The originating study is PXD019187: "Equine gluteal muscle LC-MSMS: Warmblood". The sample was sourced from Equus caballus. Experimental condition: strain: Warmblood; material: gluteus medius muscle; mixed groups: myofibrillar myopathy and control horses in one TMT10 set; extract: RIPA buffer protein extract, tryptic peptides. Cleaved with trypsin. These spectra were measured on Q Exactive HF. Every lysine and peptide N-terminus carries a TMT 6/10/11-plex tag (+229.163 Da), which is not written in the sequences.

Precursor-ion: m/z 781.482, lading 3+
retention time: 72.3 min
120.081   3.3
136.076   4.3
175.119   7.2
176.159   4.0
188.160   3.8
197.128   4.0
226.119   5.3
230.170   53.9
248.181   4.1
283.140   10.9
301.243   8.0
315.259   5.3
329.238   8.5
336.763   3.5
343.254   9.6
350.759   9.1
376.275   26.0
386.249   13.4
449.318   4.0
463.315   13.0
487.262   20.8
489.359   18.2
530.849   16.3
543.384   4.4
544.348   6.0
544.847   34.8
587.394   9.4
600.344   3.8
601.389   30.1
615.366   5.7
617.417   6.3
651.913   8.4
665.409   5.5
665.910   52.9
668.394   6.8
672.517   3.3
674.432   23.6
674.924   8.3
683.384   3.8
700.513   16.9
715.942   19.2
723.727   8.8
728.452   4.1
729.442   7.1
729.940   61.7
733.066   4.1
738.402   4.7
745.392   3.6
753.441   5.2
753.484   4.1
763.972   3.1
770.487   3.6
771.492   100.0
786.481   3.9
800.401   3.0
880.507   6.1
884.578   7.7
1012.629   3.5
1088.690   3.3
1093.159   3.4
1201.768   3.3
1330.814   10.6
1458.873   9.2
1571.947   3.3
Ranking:
1) LKPQYLEQLPGQLK (confident)
Molecular formula: C101[13C]12H187N22[15N]3O27
Calculated monoisotopic mass: 2341.4342 Da
Bond coverage: 11 of 13
Measured neutral mass: 2341.424 Da
Order taken from the database: P3-Q4, P10-G11
Ions assigned: 771.492 -> y5 | 729.940 -> b8 2+ | 230.170 -> cleaved tag | 665.910 -> b7 2+ | 544.847 -> b5 2+ | 601.389 -> b6 2+ | 376.275 -> y1 | 489.359 -> y2 | 700.513 -> b2 | 386.249 -> y5 2+ | 463.315 -> b4 2+ | 283.140 -> int. PGQ | 1330.814 -> b7 | 343.254 -> b1 | 1458.873 -> b8 | 350.759 -> b2 2+ | 884.578 -> y6 | 617.417 -> y3 | 315.259 -> a1 | 226.119 -> int. PQ | 136.076 -> imm Y | 786.481 -> b9 2+ | 1012.629 -> y7 | 1088.690 -> b5 | 1571.947 -> b9 | 672.517 -> a2 | 1201.768 -> b6